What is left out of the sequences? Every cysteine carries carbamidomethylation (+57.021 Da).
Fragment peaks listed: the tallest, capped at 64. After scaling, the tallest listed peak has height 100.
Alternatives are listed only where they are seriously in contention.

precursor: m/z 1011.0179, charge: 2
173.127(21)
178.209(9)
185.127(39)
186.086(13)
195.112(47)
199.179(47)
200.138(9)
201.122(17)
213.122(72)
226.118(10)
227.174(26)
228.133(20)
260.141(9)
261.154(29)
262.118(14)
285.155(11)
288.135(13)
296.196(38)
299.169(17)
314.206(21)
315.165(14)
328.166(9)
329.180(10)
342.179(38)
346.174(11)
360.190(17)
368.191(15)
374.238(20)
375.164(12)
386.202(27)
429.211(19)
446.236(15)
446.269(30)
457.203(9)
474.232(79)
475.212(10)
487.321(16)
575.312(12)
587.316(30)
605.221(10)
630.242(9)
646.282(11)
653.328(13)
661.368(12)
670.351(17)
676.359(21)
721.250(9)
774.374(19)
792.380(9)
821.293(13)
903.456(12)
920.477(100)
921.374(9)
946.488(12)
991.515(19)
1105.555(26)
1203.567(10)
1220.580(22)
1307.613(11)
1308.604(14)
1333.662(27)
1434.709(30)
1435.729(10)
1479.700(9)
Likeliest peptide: (+26)-VSFNLTLDNAPFTEGNKK
Posterior probability: 90%
Modifications: an acetaldehyde adduct on the N-terminus | Monoisotopic mass: 2020.0266 Da | Matched intensity: 59% | Bond coverage: 12 of 17 | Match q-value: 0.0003 | Observed mass: 2020.021 Da
Identified fragments:
m/z 185.13: a2
m/z 186.09: internal NA
m/z 195.11: b2-H2O
m/z 200.14: internal NL-CO
m/z 213.12: b2
m/z 228.13: internal NL
m/z 262.12: internal FN
m/z 328.17: internal PFT-H2O
m/z 329.18: internal NLT
m/z 342.18: b3-H2O
m/z 346.17: internal PFT
m/z 360.19: b3
m/z 446.24: a4
m/z 446.27: y4
m/z 457.20: b4-NH3
m/z 474.23: b4
m/z 475.21: internal PFTE
m/z 575.31: y5
m/z 587.32: b5
m/z 646.28: internal PFTEGN
m/z 670.35: b6-H2O
m/z 676.36: y6
m/z 903.46: y8-NH3
m/z 920.48: y8
m/z 991.52: y9
m/z 1105.56: y10
m/z 1203.57: y11-NH3
m/z 1220.58: y11
m/z 1333.66: y12
m/z 1434.71: y13

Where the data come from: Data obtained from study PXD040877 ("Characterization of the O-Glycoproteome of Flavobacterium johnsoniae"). The sample was taken from Flavobacterium johnsoniae UW101. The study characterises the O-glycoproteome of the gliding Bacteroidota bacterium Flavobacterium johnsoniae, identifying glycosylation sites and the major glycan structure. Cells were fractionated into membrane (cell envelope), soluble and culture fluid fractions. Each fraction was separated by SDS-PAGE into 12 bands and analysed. Recorded for this sample: strain: UW101; material: soluble fraction; extract: SDS-PAGE gel bands, trypsin digest. The sample was digested using trypsin. Instrument used: Orbitrap Fusion Lumos.